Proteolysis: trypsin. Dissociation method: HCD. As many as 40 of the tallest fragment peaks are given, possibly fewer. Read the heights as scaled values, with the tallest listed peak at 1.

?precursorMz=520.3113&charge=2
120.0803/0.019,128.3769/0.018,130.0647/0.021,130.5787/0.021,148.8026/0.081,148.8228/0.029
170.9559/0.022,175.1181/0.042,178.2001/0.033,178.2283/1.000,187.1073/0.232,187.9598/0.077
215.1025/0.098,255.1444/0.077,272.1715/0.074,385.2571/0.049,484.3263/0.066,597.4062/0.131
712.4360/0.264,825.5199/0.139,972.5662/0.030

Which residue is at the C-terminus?
Arginine, symbol R.

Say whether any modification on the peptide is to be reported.
The answer is no.

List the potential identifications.
DVIDLVIPR (0.99)

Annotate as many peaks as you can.
  175.1181 y1
  187.1073 a2
  215.1025 b2
  255.1444 y2-NH3
  272.1715 y2
  385.2571 y3
  484.3263 y4
  597.4062 y5
  712.4360 y6
  825.5199 y7

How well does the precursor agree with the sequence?
The m/z should be 520.3109 in theory, so the error is +0.7 ppm.

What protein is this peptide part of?
Delta-1-pyrroline-5-carboxylate synthase A (P5CSA, P54887), residues 482 to 490 (shared; other genes: 6).

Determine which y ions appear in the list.
y1, y2, y3, y4, y5, y6 and y7.